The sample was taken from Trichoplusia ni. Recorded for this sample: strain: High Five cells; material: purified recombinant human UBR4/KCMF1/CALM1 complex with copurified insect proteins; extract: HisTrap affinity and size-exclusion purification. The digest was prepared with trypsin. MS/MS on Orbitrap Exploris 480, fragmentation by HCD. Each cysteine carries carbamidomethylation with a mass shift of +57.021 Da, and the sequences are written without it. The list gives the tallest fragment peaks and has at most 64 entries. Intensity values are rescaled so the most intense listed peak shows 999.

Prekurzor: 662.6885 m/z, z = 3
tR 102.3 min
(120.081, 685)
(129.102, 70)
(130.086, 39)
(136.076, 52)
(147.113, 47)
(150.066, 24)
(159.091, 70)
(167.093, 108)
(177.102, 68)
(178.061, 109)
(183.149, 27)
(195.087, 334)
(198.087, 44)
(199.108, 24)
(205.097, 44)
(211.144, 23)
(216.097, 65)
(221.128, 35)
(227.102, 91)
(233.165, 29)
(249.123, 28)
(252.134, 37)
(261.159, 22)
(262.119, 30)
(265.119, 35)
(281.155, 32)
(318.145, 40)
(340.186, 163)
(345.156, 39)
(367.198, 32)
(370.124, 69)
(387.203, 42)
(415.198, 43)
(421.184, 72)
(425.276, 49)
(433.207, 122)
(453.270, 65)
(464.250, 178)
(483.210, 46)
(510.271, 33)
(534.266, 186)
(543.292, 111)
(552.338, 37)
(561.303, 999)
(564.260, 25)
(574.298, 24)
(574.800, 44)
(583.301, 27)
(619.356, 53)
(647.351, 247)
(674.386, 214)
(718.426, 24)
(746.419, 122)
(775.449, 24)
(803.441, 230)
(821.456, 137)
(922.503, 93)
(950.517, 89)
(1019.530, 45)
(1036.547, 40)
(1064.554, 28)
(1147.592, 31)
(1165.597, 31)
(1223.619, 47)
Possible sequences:
* GHPELIVGFNTFLPPGYK	99%
Modified residues: none
Elemental formula: C96H140N22O24
Matched intensity: 86%
Cleavages seen: 14 of 17
Protein match: Paired amphipathic helix protein Sin3b (LOC113504319, A0A7E5WQC9)
Position in protein: 193-210
Measured neutral mass: 1985.044 Da
Residues whose order the peaks leave open: G1-H2, P3-E4, G16-Y17
Fragment ions:
- Imm-F, 120.081
- y1-H2O, 129.102
- y1-NH3, 130.086
- Imm-Y, 136.076
- y1, 147.113
- a2, 167.093
- internal GF-CO, 177.102
- internal LP-CO, 183.149
- b2, 195.087
- internal NT-H2O, 198.087
- internal PE-CO, 199.108
- internal GF, 205.097
- internal LP, 211.144
- internal NT, 216.097
- internal TF-CO, 221.128
- internal PE, 227.102
- internal FL-CO, 233.165
- internal TF, 249.123
- internal PPG, 252.134
- internal FL, 261.159
- internal FN, 262.119
- y5^2, 281.155
- internal PGY, 318.145
- internal PEL, 340.186
- y3, 367.198
- internal PPGY, 415.198
- b4, 421.184
- internal PELI, 453.270
- y4, 464.250
- b5, 534.266
- internal PELIV, 552.338
- y5, 561.303
- b11-H2O^2, 574.298
- b11^2, 583.301
- a6, 619.356
- b6, 647.351
- y6, 674.386
- a7, 718.426
- b7, 746.419
- a8, 775.449
- b8, 803.441
- y7, 821.456
- y8, 922.503
- b9, 950.517
- y9, 1036.547
- b10, 1064.554
- b11-H2O, 1147.592
- b11, 1165.597
- y11-NH3, 1223.619